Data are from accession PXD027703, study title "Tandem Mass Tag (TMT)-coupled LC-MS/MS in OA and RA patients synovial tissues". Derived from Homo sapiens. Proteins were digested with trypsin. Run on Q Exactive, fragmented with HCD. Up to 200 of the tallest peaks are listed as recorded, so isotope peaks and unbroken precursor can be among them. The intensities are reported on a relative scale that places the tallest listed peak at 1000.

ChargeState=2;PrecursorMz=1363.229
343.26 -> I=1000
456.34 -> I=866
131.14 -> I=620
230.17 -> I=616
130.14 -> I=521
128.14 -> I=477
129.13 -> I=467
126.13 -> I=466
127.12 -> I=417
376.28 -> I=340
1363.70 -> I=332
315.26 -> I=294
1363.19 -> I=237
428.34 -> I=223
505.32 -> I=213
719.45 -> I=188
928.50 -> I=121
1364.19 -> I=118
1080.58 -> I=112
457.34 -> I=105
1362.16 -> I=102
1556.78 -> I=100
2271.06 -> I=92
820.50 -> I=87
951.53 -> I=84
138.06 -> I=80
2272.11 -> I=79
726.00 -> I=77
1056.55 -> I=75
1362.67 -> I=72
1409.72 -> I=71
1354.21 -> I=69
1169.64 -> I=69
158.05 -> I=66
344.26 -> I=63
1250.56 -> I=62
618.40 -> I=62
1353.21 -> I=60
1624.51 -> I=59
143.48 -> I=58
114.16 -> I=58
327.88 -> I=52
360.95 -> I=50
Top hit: [TMT6plex]-LIPEMDQIFTEVEMTTLEK[TMT6plex]
Estimated confidence: confident
Calculated monoisotopic mass: 2724.4371 Da
Share of listed intensity explained: 82%
Backbone bonds with an ion: 13 of 18
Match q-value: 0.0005
From protein: Hypoxia up-regulated protein 1 (HYOU1, Q9Y4L1)
Taxon: Homo sapiens
Stretches of unproven order: P3-D6, T10-V12
Identified fragments: 376.28: y1 | 505.32: y2 | 618.40: y3 | 719.45: y4 | 820.50: y5 | 951.53: y6 | 1080.58: y7 | 1409.72: y10 | 1556.78: y11 | 343.26: b1 | 456.34: b2 | 928.50: b6 | 1056.55: b7 | 1169.64: b8 | 315.26: a1 | 428.34: a2 | 1354.21: p-H2O^2+ | 230.17: intact tag | 126.13: tag reporter | 127.12: tag reporter | 128.14: tag reporter | 129.13: tag reporter | 130.14: tag reporter | 131.14: tag reporter | 344.26: b1 isotope | 457.34: b2 isotope